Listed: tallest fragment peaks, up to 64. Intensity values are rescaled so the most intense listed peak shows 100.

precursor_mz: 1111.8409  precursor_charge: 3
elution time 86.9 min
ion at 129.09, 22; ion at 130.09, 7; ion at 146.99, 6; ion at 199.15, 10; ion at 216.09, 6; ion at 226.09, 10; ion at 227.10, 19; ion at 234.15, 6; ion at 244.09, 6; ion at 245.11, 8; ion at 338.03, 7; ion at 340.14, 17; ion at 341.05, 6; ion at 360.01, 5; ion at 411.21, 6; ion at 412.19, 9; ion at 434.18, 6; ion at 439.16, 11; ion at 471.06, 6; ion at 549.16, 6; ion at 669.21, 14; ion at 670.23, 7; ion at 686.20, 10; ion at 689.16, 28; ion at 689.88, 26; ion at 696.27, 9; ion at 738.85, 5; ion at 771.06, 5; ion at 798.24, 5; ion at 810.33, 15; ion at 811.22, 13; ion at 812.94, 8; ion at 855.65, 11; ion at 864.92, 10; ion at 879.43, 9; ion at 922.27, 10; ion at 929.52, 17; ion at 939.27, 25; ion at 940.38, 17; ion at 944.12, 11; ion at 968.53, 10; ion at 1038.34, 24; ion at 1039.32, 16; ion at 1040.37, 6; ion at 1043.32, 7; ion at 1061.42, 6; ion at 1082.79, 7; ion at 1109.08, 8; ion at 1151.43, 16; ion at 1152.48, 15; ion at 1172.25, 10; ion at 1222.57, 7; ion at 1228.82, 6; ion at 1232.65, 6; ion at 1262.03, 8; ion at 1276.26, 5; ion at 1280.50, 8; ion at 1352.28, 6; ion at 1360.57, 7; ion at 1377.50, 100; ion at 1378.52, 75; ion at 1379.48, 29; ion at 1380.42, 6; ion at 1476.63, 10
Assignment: QSVDGKAPLASGEEEDDEVPELVENFDEASK [99%]
Formula: C140H217N35O59 | Monoisotopic mass: 3332.5056 Da | Intensity explained: 60% | Backbone bonds with an ion: 14 of 30 | Neutral mass: 3332.501 Da
Identified fragments: y1 146.99 | y2 234.15 | y4 434.18 | y5 549.16 | y6 696.27 | y7 810.33 | y8 939.27 | y9 1038.34 | y10 1151.43 | y11 1280.50 | y12 1377.50 | y12 2+ 689.16 | y13 1476.63 | y13 2+ 738.85 | b7 686.20 | b17 2+ 864.92 | b18 2+ 929.52 | y1-H2O 129.09 | y8-NH3 922.27 | b7-NH3 669.21 | b9-NH3 879.43 | b13-H2O 1222.57 | b16-H2O 2+ 798.24 | b7-NH3 iso1 670.23 | y8 iso1 940.38 | y9 iso1 1039.32 | y10 iso1 1152.48 | y12 iso1 1378.52

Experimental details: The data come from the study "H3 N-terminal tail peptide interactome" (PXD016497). The sample was sourced from Xenopus laevis. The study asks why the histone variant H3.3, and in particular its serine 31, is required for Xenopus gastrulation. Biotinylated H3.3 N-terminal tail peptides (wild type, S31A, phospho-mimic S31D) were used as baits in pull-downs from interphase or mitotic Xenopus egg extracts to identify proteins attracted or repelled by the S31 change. Sample conditions: material: egg extract; extract: biotinylated H3.3 N-terminal tail peptide pull-down, streptavidin beads. The protease used was trypsin. Instrument used: Orbitrap Fusion. Fragmentation used: HCD. Fragments were measured at unit resolution, so match them within 0.5 m/z.